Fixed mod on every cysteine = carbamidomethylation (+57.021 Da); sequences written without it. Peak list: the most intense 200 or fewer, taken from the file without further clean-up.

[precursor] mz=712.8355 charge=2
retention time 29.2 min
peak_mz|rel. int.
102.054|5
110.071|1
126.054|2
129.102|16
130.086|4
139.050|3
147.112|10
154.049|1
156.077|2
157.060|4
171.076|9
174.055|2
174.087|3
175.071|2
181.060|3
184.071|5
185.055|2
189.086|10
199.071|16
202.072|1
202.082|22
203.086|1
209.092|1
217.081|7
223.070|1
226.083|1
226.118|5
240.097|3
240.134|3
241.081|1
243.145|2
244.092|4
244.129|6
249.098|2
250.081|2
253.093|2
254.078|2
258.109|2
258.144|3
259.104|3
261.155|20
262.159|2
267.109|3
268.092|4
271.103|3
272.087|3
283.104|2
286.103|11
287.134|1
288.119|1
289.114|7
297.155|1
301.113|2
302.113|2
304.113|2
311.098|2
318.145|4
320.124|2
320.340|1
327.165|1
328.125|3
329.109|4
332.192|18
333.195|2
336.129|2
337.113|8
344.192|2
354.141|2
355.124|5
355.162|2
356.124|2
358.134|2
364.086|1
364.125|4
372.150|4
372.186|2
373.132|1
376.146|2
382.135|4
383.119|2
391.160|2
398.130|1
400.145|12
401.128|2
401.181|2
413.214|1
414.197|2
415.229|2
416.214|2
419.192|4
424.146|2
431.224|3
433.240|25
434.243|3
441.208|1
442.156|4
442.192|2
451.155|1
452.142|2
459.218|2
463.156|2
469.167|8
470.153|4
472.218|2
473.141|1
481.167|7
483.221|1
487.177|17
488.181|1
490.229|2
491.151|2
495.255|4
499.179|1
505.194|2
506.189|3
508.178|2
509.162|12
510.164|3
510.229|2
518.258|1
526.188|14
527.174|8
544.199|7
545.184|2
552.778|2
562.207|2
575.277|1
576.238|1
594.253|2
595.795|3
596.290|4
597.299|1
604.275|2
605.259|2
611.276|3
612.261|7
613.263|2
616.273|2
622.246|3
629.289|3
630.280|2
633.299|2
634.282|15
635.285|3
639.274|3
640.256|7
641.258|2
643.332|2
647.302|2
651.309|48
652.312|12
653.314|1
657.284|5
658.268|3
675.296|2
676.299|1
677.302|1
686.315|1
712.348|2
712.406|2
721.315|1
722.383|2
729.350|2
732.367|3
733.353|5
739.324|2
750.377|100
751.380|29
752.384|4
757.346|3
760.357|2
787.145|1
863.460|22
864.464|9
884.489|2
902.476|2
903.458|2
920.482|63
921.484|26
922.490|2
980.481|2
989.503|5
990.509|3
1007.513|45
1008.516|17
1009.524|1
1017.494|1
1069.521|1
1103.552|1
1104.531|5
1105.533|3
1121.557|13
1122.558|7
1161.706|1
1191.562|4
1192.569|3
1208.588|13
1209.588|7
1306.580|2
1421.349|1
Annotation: 147.11 [y(1) +K], 261.16 [y(2) +N], 332.19 [y(3) +A], 433.24 [y(4) +T], 651.31 [y(5) +W(+31.99)], 750.38 [y(6) +V], 863.46 [y(7) +I], 920.48 [y(8) +G], 1007.51 [y(9) +S], 1121.56 [y(10) +N], 1208.59 [y(11) +S], 217.08 [b(2) +ES], 304.11 [b(3) +S], 562.21 [b(6) +NSG], 675.30 [b(7) +I], 129.10 [y(1)-H2O], 130.09 [y(1)-NH3], 243.15 [y(2)-H2O], 244.13 [y(2)-NH3], 415.23 [y(4)-H2O], 416.21 [y(4)-NH3], 633.30 [y(5)-H2O], 634.28 [y(5)-NH3], 732.37 [y(6)-H2O], 733.35 [y(6)-NH3], 902.48 [y(8)-H2O], 903.46 [y(8)-NH3], 989.50 [y(9)-H2O], 495.26 [y(9)-H2O++], 1103.55 [y(10)-H2O], 1104.53 [y(10)-NH3], 1191.56 [y(11)-NH3], 595.80 [y(11)-H2O++], 596.29 [y(11)-NH3++], 199.07 [b(2)-H2O], 286.10 [b(3)-H2O], 400.15 [b(4)-H2O], 401.13 [b(4)-NH3], 487.18 [b(5)-H2O], 544.20 [b(6)-H2O], 545.18 [b(6)-NH3], 657.28 [b(7)-H2O], 658.27 [b(7)-NH3], 102.05 [a(1)], 189.09 [a(2)], 647.30 [a(7)], 157.06 [SS-H2O internal], 174.09 [SN-CO internal], 175.07 [SS internal], 184.07 [SN-H2O internal], 202.08 [SN internal], 240.13 [SGI-H2O internal], 258.14 [SGI internal], 259.10 [NSG internal], 271.10 [SSN-H2O internal], 287.13 [TAN internal], 289.11 [SSN internal], 302.11 [W(+31.99)T-H2O internal], 318.15 [VW(+31.99) internal], 320.12 [W(+31.99)T internal], 372.19 [NSGI internal], 376.15 [SSNS internal], 391.16 [W(+31.99)TA internal], 401.18 [VW(+31.99)T-H2O internal], 419.19 [VW(+31.99)T internal], 490.23 [VW(+31.99)TA internal], 203.09 [SN internal 13C], 262.16 [y(2) 13C], 333.20 [y(3) 13C], 434.24 [y(4) 13C], 488.18 [b(5)-H2O 13C], 635.29 [y(5)-NH3 13C], 652.31 [y(5) 13C], 653.31 [y(5) 13C2], 676.30 [b(7) 13C], 751.38 [y(6) 13C], 752.38 [y(6) 13C2], 864.46 [y(7) 13C], 921.48 [y(8) 13C], 922.49 [y(8) 13C2], 990.51 [y(9)-H2O 13C], 1008.52 [y(9) 13C], 1009.52 [y(9) 13C2], 1105.53 [y(10)-NH3 13C], 1122.56 [y(10) 13C], 1192.57 [y(11)-NH3 13C], 1209.59 [y(11) 13C]
ID: ESSNSGIVW(+31.99)TANK, 90%
Modified residues: dioxidation on W9
Calculated monoisotopic mass: 1423.6579 Da
Precursor error: -1.0 ppm
Bond coverage: 11 of 12
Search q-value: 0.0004
Neutral mass: 1423.656 Da
Residues whose order the peaks leave open: E1-S2

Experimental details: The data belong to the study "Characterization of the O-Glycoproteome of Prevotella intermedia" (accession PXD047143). Taxonomy: Prevotella intermedia ATCC 25611 = DSM 20706. Recorded for this sample: strain: ATCC 25611. Digested with trypsin. MS instrument: Orbitrap Fusion Lumos.